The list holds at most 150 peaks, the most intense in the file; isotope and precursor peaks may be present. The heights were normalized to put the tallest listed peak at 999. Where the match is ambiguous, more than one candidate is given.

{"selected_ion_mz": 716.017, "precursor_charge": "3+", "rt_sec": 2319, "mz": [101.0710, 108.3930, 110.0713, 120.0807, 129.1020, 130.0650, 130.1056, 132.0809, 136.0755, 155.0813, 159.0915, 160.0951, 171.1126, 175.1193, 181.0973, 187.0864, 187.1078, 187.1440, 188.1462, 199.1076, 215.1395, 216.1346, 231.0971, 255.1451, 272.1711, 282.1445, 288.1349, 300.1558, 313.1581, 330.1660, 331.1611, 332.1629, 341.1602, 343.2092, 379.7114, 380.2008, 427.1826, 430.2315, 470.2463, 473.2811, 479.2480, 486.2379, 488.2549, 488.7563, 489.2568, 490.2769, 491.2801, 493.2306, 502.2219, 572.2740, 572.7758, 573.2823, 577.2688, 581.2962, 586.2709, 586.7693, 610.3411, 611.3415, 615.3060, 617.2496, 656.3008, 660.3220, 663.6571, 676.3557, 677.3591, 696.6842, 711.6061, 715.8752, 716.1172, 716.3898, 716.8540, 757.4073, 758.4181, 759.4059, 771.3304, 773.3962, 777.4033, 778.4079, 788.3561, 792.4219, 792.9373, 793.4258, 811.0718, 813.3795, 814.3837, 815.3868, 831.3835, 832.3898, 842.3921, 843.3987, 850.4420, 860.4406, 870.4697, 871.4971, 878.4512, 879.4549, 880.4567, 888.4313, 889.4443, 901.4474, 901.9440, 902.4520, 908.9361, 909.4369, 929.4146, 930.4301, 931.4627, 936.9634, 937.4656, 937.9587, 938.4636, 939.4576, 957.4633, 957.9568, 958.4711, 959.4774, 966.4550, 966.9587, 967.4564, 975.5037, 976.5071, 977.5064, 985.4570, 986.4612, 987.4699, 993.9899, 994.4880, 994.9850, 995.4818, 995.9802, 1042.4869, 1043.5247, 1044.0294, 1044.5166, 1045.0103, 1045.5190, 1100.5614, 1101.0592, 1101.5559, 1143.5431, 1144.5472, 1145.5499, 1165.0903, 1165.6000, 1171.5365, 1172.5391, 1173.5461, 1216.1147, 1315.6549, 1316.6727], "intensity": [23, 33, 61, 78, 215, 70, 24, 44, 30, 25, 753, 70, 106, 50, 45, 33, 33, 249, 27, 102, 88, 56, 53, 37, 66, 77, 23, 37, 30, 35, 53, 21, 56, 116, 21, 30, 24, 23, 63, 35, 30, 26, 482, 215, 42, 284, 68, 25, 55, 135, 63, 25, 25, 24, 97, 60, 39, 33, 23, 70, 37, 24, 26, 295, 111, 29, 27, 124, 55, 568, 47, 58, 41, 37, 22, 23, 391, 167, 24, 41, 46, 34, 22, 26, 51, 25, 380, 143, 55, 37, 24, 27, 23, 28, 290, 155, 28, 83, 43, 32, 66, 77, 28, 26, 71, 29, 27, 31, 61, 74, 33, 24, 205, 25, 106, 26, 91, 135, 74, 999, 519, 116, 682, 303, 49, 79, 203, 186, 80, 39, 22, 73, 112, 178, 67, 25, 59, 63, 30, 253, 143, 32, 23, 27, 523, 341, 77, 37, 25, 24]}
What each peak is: F immonium at 120.08, int PG at 155.08, W immonium at 159.09, W immonium isotope at 160.10, int PT-CO at 171.11, y1 at 175.12, int PT-H2O at 181.10, a2 at 187.14, a2 isotope at 188.15, int PT at 199.11, b2 at 215.14, y2-NH3 at 255.15, y2 at 272.17, int PTT-H2O at 282.14, int TW at 288.13, int PTT at 300.16, b3 at 330.17, int PGW at 341.16, y3 at 343.21, y6-H2O++ at 380.20, y8-H2O++ at 479.25, int WPTT at 486.24, y8++ at 488.25, y8++ isotope at 488.76, y8++ 2nd isotope at 489.26, y4 at 490.28, y4 isotope at 491.28, b9++ at 493.23, int DERT at 502.22, b10-H2O++ at 577.27, y9++ at 581.30, b10++ at 586.27, b10++ isotope at 586.77, b5 at 615.31, y5 at 676.36, y5 isotope at 677.36, y6 at 777.40, y6 isotope at 778.41, b7-H2O at 813.38, b7 at 831.38, b7 isotope at 832.39, y7-H2O at 860.44, y7 at 878.45, y7 isotope at 879.45, y7 2nd isotope at 880.46, y15++ at 908.94, y15++ isotope at 909.44, a9 at 957.46, a9 isotope at 958.47, a9 2nd isotope at 959.48, y16++ at 966.46, y16++ isotope at 966.96, y16++ 2nd isotope at 967.46, y8 at 975.50, y8 isotope at 976.51, y8 2nd isotope at 977.51, b9 at 985.46, b9 isotope at 986.46, b9 2nd isotope at 987.47, a10 at 1143.54, a10 isotope at 1144.55, a10 2nd isotope at 1145.55, b10 at 1171.54, b10 isotope at 1172.54, b10 2nd isotope at 1173.55, y11 at 1315.65
Assignment: TLDERTDPGWPTTWFAPR
Confidence: confident
Elemental formula: C98H140N26O29 | Calculated monoisotopic mass: 2145.0280 Da | Cleavages seen: 13 of 17 | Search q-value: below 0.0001 | Source protein: L-fucose isomerase (fucI, B2UN39) | Organism: Akkermansia muciniphila | Stretches of unproven order: T1-L2, E4-R5, T6-D7, P8-G9
Another precursor seems to contribute: SKDVTEIVNACDAGREGELIFHNLAR/4 at m/z 715.11, with b2 at 216.13, b3 at 331.16, b4 at 430.23, y4 at 473.28, y5 at 610.34, b6 at 660.32, y6 at 757.41

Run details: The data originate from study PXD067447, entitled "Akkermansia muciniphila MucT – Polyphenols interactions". The sample was sourced from Akkermansia muciniphila ATCC BAA-835. Cell pellets lysed by sonication in Tris buffer, proteins reduced, alkylated and trypsin digested; peptides analysed by nanoLC-MS/MS on an nLC1000 with an Orbitrap Exploris 480. Sample conditions: strain: MucT (ATCC BAA-835); material: cells; medium: basal medium; treatment: vehicle control; time: 12 h. Protease used: trypsin. Fragmentation: HCD; instrument: Orbitrap Exploris 480.